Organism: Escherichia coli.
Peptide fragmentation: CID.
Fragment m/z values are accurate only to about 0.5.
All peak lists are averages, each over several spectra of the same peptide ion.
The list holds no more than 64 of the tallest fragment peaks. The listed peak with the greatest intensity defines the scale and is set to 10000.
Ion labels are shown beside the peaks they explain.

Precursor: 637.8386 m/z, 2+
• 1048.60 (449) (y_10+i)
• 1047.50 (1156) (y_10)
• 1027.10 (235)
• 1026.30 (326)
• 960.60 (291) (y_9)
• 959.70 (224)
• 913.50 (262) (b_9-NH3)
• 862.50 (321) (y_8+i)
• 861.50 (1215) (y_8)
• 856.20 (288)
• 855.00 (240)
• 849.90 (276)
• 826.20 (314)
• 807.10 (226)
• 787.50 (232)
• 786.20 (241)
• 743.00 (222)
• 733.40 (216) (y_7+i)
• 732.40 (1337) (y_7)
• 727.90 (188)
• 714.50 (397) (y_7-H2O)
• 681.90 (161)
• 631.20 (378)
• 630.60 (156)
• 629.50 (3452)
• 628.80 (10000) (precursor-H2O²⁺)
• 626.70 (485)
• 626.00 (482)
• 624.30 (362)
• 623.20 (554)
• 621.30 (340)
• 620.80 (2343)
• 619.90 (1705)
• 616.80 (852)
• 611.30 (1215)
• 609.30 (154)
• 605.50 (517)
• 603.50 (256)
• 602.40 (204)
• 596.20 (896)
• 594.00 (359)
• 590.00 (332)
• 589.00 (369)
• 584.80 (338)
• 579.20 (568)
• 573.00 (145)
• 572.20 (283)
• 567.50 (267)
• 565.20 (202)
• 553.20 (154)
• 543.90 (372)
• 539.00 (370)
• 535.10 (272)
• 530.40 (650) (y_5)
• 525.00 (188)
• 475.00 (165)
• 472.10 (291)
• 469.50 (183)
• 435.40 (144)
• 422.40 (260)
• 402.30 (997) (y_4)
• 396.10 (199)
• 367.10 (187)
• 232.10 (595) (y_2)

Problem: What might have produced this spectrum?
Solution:
1. QVSVETTQGLGR (prob. 99%)

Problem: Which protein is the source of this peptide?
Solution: Trigger factor (tig, P0A850), residues 2 to 13.

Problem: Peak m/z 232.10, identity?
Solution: The m/z 232.10 peak is y_2, meaning the last 2 residues (GR), charge 1+.